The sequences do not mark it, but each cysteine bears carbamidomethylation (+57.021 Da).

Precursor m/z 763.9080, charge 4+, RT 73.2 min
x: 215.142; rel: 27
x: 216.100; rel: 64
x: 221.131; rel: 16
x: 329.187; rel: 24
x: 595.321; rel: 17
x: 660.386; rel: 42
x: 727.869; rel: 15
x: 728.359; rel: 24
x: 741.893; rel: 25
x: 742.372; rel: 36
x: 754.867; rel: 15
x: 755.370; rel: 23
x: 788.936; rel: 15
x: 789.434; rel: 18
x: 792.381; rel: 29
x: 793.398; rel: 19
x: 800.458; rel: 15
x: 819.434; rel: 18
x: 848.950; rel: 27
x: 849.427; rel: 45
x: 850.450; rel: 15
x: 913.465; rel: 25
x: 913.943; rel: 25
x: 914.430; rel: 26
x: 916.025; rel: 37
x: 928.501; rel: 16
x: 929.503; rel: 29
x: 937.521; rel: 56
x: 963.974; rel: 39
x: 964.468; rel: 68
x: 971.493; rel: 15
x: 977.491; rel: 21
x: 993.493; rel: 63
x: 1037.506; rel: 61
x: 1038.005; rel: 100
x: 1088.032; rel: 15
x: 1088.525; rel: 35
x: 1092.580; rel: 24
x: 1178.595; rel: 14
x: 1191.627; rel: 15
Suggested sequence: SQIFSTASDNQPTVTIK(+43.01)VYEGERPLTK
Estimated probability: 35%
Neutral mass: 3051.603 Da
Peak labels:
x: 215.142; rel: 27; ion: ?
x: 216.100; rel: 64; ion: b2
x: 221.131; rel: 16; ion: ?
x: 329.187; rel: 24; ion: b3
x: 595.321; rel: 17; ion: ?
x: 660.386; rel: 42; ion: ?
x: 727.869; rel: 15; ion: ?
x: 728.359; rel: 24; ion: ?
x: 741.893; rel: 25; ion: ?
x: 742.372; rel: 36; ion: ?
x: 754.867; rel: 15; ion: ?
x: 755.370; rel: 23; ion: ?
x: 788.936; rel: 15; ion: y13²⁺
x: 789.434; rel: 18; ion: y13²⁺ iso1
x: 792.381; rel: 29; ion: ?
x: 793.398; rel: 19; ion: ?
x: 800.458; rel: 15; ion: y7
x: 819.434; rel: 18; ion: ?
x: 848.950; rel: 27; ion: ?
x: 849.427; rel: 45; ion: ?
x: 850.450; rel: 15; ion: ?
x: 913.465; rel: 25; ion: ?
x: 913.943; rel: 25; ion: ?
x: 914.430; rel: 26; ion: ?
x: 916.025; rel: 37; ion: ?
x: 928.501; rel: 16; ion: y16-H2O²⁺
x: 929.503; rel: 29; ion: y8
x: 937.521; rel: 56; ion: y16²⁺
x: 963.974; rel: 39; ion: ?
x: 964.468; rel: 68; ion: ?
x: 971.493; rel: 15; ion: ?
x: 977.491; rel: 21; ion: ?
x: 993.493; rel: 63; ion: ?
x: 1037.506; rel: 61; ion: ?
x: 1038.005; rel: 100; ion: ?
x: 1088.032; rel: 15; ion: ?
x: 1088.525; rel: 35; ion: ?
x: 1092.580; rel: 24; ion: y9
x: 1178.595; rel: 14; ion: ?
x: 1191.627; rel: 15; ion: y10

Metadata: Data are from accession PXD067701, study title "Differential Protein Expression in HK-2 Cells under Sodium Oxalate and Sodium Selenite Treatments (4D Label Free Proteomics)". Species of origin: Homo sapiens. The sample: strain: HK-2; material: cells; treatment: sodium oxalate. Protein digestion was performed with trypsin. Fragmentation was carried out by HCD, with Q Exactive as the instrument.